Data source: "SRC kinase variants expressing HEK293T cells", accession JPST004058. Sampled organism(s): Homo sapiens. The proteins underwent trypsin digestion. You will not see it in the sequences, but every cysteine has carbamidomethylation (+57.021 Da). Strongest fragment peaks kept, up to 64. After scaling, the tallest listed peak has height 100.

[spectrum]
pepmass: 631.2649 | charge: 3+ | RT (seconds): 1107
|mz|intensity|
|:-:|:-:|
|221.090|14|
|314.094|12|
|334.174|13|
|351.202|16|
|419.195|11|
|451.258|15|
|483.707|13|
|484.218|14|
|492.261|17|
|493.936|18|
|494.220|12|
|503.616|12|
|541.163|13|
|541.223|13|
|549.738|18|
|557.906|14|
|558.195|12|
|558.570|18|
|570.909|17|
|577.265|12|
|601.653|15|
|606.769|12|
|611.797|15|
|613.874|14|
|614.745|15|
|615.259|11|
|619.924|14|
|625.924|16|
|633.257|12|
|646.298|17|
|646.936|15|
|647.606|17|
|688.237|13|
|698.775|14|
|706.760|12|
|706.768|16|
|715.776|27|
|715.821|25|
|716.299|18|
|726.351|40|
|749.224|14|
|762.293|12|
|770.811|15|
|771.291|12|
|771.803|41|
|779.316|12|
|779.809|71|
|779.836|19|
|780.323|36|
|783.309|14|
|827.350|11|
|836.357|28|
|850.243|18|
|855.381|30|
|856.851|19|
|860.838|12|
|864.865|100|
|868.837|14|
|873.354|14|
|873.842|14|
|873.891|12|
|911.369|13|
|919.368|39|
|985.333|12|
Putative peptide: YGLQDSDEEEEEHPSK
Confidence in the match: secure, 99%
Chemical formula: C78H114N20O35
Precursor mass error: -1.4 ppm
Backbone bonds with an ion: 10 of 15
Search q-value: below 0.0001
Protein's organism: Homo sapiens
Observed mass: 1890.773 Da
Peak annotations: b2 221.090; b3 334.174; y7-H2O^2+ 419.195; y8-H2O^2+ 483.707; y14^3+ 557.906; b5 577.265; y10^2+ 614.745; y12-H2O^2+ 706.768; y12^2+ 715.776; y6 726.351; b7-NH3 762.293; y13-H2O^2+ 770.811; y13-NH3^2+ 771.291; b7 779.316; y13^2+ 779.809; y14-H2O^2+ 827.350; y14^2+ 836.357; y7 855.381; y15^2+ 864.865; b15^2+ 873.354